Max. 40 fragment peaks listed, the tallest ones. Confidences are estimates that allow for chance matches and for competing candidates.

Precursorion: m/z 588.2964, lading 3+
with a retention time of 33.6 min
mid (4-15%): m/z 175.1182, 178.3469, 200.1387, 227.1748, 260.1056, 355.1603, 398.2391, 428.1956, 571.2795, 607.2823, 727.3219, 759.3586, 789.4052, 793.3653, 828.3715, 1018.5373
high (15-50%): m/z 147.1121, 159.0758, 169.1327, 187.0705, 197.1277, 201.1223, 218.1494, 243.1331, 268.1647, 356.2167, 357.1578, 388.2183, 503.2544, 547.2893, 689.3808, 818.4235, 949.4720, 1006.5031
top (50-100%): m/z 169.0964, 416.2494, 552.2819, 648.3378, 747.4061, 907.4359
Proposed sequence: DATDDKVTVESAEAALK
Conf.: probable, 85%
Modified residues: none
Precursor mass error: +2.3 ppm
Cleavages seen: 5 of 16
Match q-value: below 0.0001
Observed mass: 1761.867 Da
Peak annotations:
y1: 147.11
a2: 159.08
b2: 187.07
y7: 689.38
b7-H2O: 727.32
y8: 818.42
b8-H2O: 828.37
y10: 1018.54

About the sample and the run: The sample under study is from Arabidopsis thaliana. Sample conditions: material: whole seedlings; time: 11 days old. The digesting enzyme was trypsin. MS/MS on Orbitrap Fusion Lumos, fragmentation by HCD.